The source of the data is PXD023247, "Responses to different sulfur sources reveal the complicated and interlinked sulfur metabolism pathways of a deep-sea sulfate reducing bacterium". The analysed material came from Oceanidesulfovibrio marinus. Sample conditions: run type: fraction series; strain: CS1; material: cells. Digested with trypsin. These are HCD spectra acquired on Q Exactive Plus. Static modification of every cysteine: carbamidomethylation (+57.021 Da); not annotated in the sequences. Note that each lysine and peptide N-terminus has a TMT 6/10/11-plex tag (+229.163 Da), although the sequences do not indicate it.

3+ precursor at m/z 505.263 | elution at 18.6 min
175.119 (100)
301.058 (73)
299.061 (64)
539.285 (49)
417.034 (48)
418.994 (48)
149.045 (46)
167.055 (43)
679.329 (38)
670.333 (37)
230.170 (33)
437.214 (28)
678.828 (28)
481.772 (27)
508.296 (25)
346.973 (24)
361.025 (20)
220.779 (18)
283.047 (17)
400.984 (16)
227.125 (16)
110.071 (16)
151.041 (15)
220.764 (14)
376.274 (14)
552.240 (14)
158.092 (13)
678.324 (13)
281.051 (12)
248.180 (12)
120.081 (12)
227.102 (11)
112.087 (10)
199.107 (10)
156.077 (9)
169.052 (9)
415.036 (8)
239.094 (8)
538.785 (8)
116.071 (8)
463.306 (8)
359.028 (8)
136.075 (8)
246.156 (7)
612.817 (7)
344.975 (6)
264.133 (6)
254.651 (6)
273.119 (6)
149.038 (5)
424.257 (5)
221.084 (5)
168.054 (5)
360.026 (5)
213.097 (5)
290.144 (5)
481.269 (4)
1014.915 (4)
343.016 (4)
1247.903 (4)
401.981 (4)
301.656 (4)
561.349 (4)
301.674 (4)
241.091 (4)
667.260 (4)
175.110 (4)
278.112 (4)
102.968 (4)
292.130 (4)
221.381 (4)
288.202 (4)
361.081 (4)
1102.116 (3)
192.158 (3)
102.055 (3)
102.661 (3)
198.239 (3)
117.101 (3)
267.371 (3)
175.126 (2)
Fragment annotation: y1 175.119, y2 290.144, y3 437.214, y4 552.240, y5 667.260, b3++ 424.257, b4++ 481.772, b5++ 539.285, b6++ 612.817, b7++ 670.333, y1-NH3 158.092, y2-NH3 273.119, imm(E) 102.055, imm(R-NH3) 112.087, imm(F) 120.081, tag ion 230.170
Plausible peptides:
1) MKEDDFDR: high, 99%
Elemental formula: C59[13C]8H106N14[15N]2O21S
Monoisotopic mass: 1512.7648 Da
Share of listed intensity explained: 29%
Bonds covered: 5 of 7
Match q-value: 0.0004
Precursor neutral mass: 1512.767 Da